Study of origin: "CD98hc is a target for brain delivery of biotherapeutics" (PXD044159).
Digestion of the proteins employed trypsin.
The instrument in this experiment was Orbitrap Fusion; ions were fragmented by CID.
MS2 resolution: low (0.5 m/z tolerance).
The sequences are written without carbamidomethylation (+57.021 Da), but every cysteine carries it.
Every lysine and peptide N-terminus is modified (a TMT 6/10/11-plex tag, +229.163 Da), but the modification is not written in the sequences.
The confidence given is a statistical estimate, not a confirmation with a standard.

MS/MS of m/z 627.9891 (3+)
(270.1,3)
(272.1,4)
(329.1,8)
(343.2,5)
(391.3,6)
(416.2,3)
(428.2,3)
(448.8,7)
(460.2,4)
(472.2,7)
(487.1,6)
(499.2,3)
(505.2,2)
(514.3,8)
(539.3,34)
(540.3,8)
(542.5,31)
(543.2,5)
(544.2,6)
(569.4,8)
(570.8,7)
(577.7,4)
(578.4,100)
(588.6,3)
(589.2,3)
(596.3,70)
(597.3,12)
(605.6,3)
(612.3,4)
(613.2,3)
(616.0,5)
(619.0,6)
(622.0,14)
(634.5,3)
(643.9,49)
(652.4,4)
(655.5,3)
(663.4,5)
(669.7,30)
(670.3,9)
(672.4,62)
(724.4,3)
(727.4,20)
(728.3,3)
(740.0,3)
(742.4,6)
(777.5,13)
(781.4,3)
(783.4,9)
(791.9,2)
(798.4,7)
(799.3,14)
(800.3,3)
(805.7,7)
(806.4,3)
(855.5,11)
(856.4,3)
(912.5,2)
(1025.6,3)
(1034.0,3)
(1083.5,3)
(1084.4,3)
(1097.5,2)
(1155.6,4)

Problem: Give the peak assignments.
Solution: 270.1 -> y5++ | 272.1 -> y2 | 329.1 -> y3 | 416.2 -> b2 | 428.2 -> y9++ | 514.3 -> b9++ | 539.3 -> y5 | 540.3 -> y5 isotope | 542.5 -> y11++ | 544.2 -> b4 | 569.4 -> b11-H2O++ | 570.8 -> y12++ | 578.4 -> b11++ | 596.3 -> y6 | 597.3 -> y6 isotope | 622.0 -> p-H2O+++ | 643.9 -> b12++ | 669.7 -> y14++ | 672.4 -> b13++ | 724.4 -> b6-H2O | 727.4 -> y7 | 728.3 -> y7 isotope | 742.4 -> b6 | 777.5 -> b15++ | 799.3 -> b7 | 800.3 -> b7 isotope | 855.5 -> y9 | 856.4 -> y9 isotope | 1083.5 -> y11 | 1155.6 -> b11

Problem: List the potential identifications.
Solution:
1) GEAGPTGPMGAMGPLGPR [0.99]

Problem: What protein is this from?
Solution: Collagen alpha-2(V) chain (COL5A2, P05997), residues 321 to 338.

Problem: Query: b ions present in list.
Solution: b2, b4, b6, b7, b9, b11, b12, b13 and b15.

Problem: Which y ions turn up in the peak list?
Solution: y2, y3, y5, y6, y7, y9, y11, y12 and y14.